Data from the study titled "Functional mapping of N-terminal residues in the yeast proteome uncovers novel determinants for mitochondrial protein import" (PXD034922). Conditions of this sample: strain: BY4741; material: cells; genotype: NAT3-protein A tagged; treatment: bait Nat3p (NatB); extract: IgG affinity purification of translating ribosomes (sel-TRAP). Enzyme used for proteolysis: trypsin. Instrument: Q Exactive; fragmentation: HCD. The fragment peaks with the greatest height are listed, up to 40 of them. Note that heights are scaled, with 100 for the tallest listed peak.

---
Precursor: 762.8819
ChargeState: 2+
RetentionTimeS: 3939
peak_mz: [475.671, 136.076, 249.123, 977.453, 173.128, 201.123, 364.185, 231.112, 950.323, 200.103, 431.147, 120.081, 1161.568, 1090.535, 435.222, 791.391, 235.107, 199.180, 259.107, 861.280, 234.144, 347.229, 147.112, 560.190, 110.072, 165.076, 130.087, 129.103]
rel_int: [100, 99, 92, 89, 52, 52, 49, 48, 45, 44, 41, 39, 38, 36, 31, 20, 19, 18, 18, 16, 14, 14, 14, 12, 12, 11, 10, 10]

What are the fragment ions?
- 147.112: y1 +K
- 234.144: y2 +S
- 347.229: y3 +L
- 791.391: y6 +WEE
- 977.453: y8 +GE
- 1090.535: y9 +L
- 1161.568: y10 +A
- 201.123: b2 +SL
- 364.185: b3 +Y
- 435.222: b4 +A
- 129.103: y1-H2O
- 130.087: y1-NH3
- 173.128: a2
- 235.107: internal YA
- 136.076: Imm-Y

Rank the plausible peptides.
SLYALGEWEELSK
Chance of being right: 99%

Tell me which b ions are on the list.
b2, b3 and b4.

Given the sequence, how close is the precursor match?
The calculated m/z comes out at 762.8827, for an error of -1.0 ppm.

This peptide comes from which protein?
Serine/threonine-protein kinase TOR2 (TOR2, P32600), residues 1438 to 1450.

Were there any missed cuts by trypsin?
None.